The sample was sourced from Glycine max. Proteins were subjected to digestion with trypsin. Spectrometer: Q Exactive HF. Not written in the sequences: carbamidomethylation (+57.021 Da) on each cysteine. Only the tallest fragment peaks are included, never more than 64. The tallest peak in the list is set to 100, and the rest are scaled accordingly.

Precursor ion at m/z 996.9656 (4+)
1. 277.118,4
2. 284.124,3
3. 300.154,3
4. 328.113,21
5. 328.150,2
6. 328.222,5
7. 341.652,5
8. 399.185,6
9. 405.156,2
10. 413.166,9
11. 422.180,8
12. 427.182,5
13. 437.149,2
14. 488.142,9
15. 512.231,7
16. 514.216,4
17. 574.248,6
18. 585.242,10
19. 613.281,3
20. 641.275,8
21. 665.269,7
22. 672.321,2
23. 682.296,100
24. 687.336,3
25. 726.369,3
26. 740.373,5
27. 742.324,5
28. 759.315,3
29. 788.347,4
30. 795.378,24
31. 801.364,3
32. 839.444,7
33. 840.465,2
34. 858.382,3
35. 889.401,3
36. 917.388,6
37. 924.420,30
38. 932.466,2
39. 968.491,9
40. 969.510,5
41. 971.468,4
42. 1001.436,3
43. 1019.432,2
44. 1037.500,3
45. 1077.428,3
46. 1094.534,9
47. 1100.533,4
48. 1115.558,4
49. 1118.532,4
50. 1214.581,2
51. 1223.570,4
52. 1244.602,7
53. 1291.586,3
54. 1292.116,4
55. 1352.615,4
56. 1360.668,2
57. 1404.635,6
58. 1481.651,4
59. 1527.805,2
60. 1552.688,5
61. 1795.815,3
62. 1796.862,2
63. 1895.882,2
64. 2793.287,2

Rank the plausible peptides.
LITPEGEVEFECPDDVFIVDKAEEEGIELPYSCR, probability 99%

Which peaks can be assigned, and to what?
682.30: y5
924.42: y7
795.38: y6
328.11: internal-PDD
585.24: y4
413.17: internal-PEGE
488.14: internal-CPDD
968.49: b9
1094.53: y9
422.18: y3
641.28: internal-PEGEVE
839.44: b8
1244.60: b11
665.27: y5-NH3
512.23: internal-PEGEV
1404.64: b12
574.25: internal-PDDVF
427.18: internal-PDDV
1552.69: y13
328.22: b3
341.65: y5++
740.37: b7
1223.57: y10
1481.65: y12
1115.56: b10
1352.62: y11
277.12: internal-EF
300.15: internal-EGI
1037.50: y8
889.40: y15-H2O++
687.34: internal-PDDVFI
284.12: internal-PEG
1795.82: y15
437.15: internal-FEC
405.16: y3-NH3
328.15: internal-TPE